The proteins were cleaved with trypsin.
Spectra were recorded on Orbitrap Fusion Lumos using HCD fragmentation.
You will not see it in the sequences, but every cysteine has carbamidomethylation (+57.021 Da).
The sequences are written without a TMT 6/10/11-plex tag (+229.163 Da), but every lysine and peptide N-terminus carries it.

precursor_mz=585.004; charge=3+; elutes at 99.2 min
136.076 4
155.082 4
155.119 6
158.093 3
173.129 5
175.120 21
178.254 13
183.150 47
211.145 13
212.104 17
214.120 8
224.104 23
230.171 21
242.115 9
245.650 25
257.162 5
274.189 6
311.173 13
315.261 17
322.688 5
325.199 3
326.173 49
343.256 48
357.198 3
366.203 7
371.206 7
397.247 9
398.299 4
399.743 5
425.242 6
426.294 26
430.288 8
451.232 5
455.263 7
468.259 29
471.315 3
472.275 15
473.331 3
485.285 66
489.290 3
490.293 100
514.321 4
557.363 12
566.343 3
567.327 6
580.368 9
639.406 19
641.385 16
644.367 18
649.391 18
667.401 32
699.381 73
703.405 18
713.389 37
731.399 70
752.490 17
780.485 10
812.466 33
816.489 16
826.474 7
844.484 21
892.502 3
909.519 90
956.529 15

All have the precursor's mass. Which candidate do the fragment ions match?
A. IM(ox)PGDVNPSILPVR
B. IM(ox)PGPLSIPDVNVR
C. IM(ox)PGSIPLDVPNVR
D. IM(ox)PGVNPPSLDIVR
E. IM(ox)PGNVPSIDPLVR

Candidate C. Matched fragment ions of the b and y series: 5 for A, 7 for B, 12 for C, 5 for D and 5 for E.

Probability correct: 0.99
Peaks accounted for: y1 at 175.120, y2 at 274.189, y4 at 485.285, y6 at 699.381, y7 at 812.466, y8 at 909.519, y8²⁺ at 455.263, b1 at 343.256, b2 at 490.293, b4 at 644.367, b5 at 731.399, b6 at 844.484, y1-NH3 at 158.093, y2-NH3 at 257.162, y3-NH3 at 371.206, y4-NH3 at 468.259, y5-NH3 at 567.327, b2-CH4SO at 426.294, b4-CH4SO at 580.368, b5-CH4SO at 667.401, b5-H2O at 713.389, b6-CH4SO at 780.485, b6-H2O at 826.474, a1 at 315.261, a5 at 703.405, a6 at 816.489, int PG at 155.082, int IP-CO at 183.150, int IP at 211.145, int PN at 212.104, int NV at 214.120, int PGS-H2O at 224.104, int PGS at 242.115, int VPN at 311.173, int PLD at 326.173, int PLDV at 425.242, tag ion at 230.171